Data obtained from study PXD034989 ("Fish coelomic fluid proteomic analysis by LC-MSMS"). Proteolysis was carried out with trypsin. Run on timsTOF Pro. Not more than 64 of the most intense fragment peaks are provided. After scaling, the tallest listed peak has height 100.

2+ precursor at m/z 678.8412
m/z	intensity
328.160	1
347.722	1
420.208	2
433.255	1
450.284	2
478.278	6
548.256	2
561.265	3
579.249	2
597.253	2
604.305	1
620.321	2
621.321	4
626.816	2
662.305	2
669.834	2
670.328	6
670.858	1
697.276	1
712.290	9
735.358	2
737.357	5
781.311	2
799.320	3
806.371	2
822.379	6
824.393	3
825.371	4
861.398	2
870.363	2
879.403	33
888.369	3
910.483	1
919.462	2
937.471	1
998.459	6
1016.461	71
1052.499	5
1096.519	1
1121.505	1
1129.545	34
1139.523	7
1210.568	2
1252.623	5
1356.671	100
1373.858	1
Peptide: NIIHGSDSLDSAK [very high]
Chemical formula: C56H93N17O22 | Share of listed intensity explained: 84% | Bond coverage: 10 of 12 | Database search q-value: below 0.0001
Fragment matches: 420.208 -> y4 | 620.321 -> y6 | 822.379 -> y8 | 879.403 -> y9 | 1016.461 -> y10 | 1129.545 -> y11 | 478.278 -> b4 | 737.357 -> b7 | 824.393 -> b8 | 937.471 -> b9 | 1052.499 -> b10 | 1139.523 -> b11 | 1210.568 -> b12 | 861.398 -> y9-H2O | 998.459 -> y10-H2O | 806.371 -> b8-H2O | 919.462 -> b9-H2O | 561.265 -> b11-H2O 2+ | 450.284 -> a4 | 669.834 -> parent-H2O 2+ | 670.328 -> parent-NH3 2+ | 1356.671 -> parent